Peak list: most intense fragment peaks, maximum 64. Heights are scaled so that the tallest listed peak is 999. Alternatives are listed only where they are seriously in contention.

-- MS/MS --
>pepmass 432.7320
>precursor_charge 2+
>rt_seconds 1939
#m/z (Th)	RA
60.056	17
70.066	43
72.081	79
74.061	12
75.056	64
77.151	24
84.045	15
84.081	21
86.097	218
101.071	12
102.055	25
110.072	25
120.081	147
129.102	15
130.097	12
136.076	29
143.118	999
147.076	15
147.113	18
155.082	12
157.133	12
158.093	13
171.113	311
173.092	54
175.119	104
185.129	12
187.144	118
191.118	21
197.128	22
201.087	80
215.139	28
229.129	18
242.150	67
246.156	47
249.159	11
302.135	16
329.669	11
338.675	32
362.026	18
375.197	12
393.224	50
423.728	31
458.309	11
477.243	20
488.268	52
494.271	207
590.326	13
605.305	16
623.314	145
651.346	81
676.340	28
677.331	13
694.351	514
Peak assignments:
mz,ion
175.119,y1
246.156,y2
393.224,y3
494.271,y4
623.314,y5
694.351,y6
171.113,b2
242.150,b3
158.093,y1-17
229.129,y2-17
477.243,y4-17
605.305,y5-18
676.340,y6-18
677.331,y6-17
338.675,y6-18(2+)
143.118,a2
423.728,prec-18(2+)
157.133,int IA-28
173.092,int AE-28
185.129,int IA
201.087,int AE
302.135,int AET
74.061,imm T
84.045,imm E-18
86.097,imm L/I
102.055,imm E
120.081,imm F
Match: GIAETFAR (prob. 0.99)
Modified residues: none | Formula: C38H61N11O12 | Calculated monoisotopic mass: 863.4501 Da | Explained intensity: 80% | Backbone bonds with an ion: 6 of 7 | Protein: Short-chain dehydrogenase/reductase SDR (Pden_1255, A1B1G6) | Order not fixed by the main ion series: G1-I2

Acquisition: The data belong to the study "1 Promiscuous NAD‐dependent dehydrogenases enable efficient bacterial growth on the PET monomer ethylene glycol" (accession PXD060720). Origin (species): Paracoccus denitrificans SD1. Sample details: material: cells. Cleavage enzyme: trypsin. The peptide ions were fragmented by HCD; the mass spectrometer was Orbitrap Exploris 480.